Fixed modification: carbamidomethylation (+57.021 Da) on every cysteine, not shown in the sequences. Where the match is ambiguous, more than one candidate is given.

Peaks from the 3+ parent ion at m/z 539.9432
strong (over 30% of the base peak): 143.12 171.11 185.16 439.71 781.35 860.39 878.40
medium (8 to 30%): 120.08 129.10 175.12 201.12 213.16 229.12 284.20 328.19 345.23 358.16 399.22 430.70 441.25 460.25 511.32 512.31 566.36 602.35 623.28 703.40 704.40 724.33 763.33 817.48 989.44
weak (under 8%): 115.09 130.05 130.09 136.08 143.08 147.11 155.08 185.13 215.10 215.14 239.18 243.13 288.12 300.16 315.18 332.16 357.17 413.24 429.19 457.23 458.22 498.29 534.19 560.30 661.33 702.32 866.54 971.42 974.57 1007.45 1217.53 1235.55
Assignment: AVLVDLEPGTM[+31.9898]DAVR
Estimated probability: 90%
Mods: dioxidation on M11
Matched intensity: 72%
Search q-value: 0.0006
Protein: Tubulin beta chain (SMACR_00640, A0A8S8ZB69)
Residues: 17-31
Taxon: Sordaria macrospora
Annotation:
175.12	y1+
345.23	y3+
460.25	y4+
623.28	y5+
724.33	y6+
781.35	y7+
878.40	y8+
439.71	y8++
1007.45	y9+
1235.55	y11+
171.11	b2+
284.20	b3+
498.29	b5+
763.33	y7-H2O+
860.39	y8-H2O+
430.70	y8-H2O++
989.44	y9-H2O+
1217.53	y11-H2O+
143.12	a2+
155.08	int PG
185.16	int VL-CO
201.12	int DL-CO
213.16	int VL
215.10	int VD
215.14	int LE-CO
229.12	int DL
243.13	int LE
328.19	int LVD
457.23	int VDLE
534.19	int PGTM[+31.9898]D

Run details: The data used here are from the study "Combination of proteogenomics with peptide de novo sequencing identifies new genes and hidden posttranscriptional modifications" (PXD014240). Derived from Sordaria macrospora. Cleaved with trypsin.